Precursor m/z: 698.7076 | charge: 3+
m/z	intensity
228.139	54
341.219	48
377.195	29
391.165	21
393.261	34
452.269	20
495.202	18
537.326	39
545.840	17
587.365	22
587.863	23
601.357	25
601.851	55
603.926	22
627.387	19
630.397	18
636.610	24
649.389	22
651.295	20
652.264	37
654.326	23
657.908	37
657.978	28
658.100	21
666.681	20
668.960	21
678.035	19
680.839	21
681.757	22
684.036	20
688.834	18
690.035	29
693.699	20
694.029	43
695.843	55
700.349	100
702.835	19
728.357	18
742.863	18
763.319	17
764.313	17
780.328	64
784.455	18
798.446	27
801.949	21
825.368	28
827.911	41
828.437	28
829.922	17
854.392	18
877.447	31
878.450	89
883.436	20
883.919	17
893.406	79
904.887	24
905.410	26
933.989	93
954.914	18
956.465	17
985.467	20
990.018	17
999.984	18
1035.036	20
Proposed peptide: VQLVHKPTGIQIQC(+57.02)SETR (very strong)
Modified residues: carbamidomethylation on C14 | Error: -2.0 ppm | Cleavages seen: 9 of 17 | From protein: Peptide chain release factor 2 (prfB_1, A0A444VTT9) | Protein positions: 163-180 | Stretches of unproven order: V1-Q2, H5-T8, G9-I10, S15-R18
Matched peaks: {"341.219": "b3", "452.269": "b8 2+", "537.326": "b10 2+", "601.357": "b11 2+", "649.389": "b12-NH3 2+", "652.264": "y5", "657.908": "b12 2+", "780.328": "y6", "801.949": "b14 2+", "827.911": "y14 2+", "877.447": "y15 2+", "893.406": "y7", "933.989": "y16 2+"}

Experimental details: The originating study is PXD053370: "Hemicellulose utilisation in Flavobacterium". The sample was prepared from Flavobacterium sp. F52. The sample: strain: DSM2064 (UW101); material: whole cells; medium: minimal A medium with glucose. The protease here was trypsin. The mass spectrometer was Orbitrap Fusion.